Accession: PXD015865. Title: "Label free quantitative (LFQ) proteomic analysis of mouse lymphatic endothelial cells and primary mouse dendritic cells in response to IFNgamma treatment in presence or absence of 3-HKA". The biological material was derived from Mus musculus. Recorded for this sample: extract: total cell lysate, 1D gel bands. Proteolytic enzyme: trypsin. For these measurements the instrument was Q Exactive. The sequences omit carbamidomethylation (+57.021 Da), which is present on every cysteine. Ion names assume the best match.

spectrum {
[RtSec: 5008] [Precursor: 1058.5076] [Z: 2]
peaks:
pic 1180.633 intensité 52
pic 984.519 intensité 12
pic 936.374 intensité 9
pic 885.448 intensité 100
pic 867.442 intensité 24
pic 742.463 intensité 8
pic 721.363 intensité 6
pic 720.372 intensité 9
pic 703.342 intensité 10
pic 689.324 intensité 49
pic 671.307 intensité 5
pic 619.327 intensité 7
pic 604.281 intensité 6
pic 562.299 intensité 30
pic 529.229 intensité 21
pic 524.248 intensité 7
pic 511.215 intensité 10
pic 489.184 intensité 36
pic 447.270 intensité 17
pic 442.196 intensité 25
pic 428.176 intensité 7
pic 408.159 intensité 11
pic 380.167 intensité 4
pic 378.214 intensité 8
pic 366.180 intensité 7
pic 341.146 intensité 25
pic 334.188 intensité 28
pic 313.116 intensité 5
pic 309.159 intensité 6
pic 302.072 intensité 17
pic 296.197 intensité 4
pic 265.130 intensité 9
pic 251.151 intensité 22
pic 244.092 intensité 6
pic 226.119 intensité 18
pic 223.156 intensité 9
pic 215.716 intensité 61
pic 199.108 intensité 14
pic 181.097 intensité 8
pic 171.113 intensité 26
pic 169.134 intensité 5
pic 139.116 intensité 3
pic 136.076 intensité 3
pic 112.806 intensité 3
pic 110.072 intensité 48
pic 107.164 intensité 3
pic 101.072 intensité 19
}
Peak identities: 101.072 is imm. Q, 110.072 is imm. H, 136.076 is imm. Y, 171.113 is a2, 181.097 is b2-H2O, 199.108 is b2, 223.156 is internal HL-CO, 226.119 is internal PQ, 244.092 is internal QD, 251.151 is internal HL, 296.197 is internal PVV, 309.159 is b3-H2O, 334.188 is internal PVH, 341.146 is internal PQD, 366.180 is internal HLD, 408.159 is internal PM[+15.9949]Y, 428.176 is internal PQDS, 442.196 is b4, 447.270 is internal PVHL, 511.215 is b5-H2O, 529.229 is b5, 562.299 is internal PVHLD, 604.281 is internal PM[+15.9949]YPV, 671.307 is y6-H2O, 689.324 is y6, 867.442 is y8-H2O, 885.448 is y8, 936.374 is b8, 984.519 is y9, 1180.633 is y11
Candidate peptides:
1. TPQDSPM[+15.9949]YPVVPVHLDGTF [high, 90%]
Elemental formula: C96H142N22O30S | Monoisotopic mass: 2114.9983 Da | Error: +1.1 ppm | Intensity explained: 76% | Bond coverage: 7 of 18 | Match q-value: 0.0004